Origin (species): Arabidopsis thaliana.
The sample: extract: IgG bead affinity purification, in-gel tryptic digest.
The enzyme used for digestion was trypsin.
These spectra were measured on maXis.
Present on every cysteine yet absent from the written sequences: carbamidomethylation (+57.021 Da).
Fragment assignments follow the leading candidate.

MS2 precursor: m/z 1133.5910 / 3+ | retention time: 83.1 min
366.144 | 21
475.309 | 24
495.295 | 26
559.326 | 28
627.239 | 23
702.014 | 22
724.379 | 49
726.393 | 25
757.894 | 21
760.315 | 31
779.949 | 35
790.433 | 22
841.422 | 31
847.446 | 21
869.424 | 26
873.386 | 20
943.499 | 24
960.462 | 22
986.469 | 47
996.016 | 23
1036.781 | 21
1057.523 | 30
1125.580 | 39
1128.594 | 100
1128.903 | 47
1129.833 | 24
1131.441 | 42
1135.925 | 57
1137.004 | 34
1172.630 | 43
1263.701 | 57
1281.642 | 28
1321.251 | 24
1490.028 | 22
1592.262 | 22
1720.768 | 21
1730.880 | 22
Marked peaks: y22 2+ 1263.701, b9 986.469, b7 760.315, b10 1057.523, b12-NH3 1281.642, b8 873.386
Best hit: SENKDDALLALQIAFDLVENEHQAFLLSVR (toss-up, 60%)